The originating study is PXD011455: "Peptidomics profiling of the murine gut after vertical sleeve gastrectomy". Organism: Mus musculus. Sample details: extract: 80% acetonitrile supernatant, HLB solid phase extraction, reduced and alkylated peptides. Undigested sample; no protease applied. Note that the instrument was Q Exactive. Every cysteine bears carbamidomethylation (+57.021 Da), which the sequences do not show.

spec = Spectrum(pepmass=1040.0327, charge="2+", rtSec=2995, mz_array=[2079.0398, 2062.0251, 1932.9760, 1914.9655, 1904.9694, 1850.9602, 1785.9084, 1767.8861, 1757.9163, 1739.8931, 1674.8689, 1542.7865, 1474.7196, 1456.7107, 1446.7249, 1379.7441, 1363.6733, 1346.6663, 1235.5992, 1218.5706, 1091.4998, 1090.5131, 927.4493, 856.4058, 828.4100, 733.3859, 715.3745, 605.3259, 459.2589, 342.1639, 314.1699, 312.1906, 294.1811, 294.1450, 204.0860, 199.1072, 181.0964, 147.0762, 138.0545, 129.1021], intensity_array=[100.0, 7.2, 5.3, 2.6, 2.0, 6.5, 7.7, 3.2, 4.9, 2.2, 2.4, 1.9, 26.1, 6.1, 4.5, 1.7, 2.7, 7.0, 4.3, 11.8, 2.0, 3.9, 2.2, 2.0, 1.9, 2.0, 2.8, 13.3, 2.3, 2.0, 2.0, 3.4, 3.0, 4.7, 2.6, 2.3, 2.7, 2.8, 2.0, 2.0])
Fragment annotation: y1 (147.0762); internal-PT-18 (181.0964); internal-PT (199.1072); y2 (294.1450); internal-PTI-18 (294.1811); internal-PTI (312.1906); a3 (314.1699); b3 (342.1639); internal-PTIF (459.2589); y5 (605.3259); y6-18 (715.3745); y6 (733.3859); b14-17^2 (828.4100); b7 (856.4058); b8 (927.4493); b9 (1090.5131); b10 (1218.5706); b11 (1346.6663); y11 (1379.7441); a12 (1446.7249); b12-18 (1456.7107); b12 (1474.7196); a15 (1757.9163); b15-18 (1767.8861); b15 (1785.9084); y15 (1850.9602); a16 (1904.9694); b16-18 (1914.9655); b16 (1932.9760); precursor (2079.0398)
Peptide: [Acetyl]-ADIQTERAYQKQPTIFQ
Match confidence: almost certain
Also possible: none found
Mods: acetylation on the N-terminus
Chemical formula: C92H143N25O30
Calculated monoisotopic mass: 2078.0433 Da
Bond coverage: 11 of 16
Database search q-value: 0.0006
Taxon: Mus musculus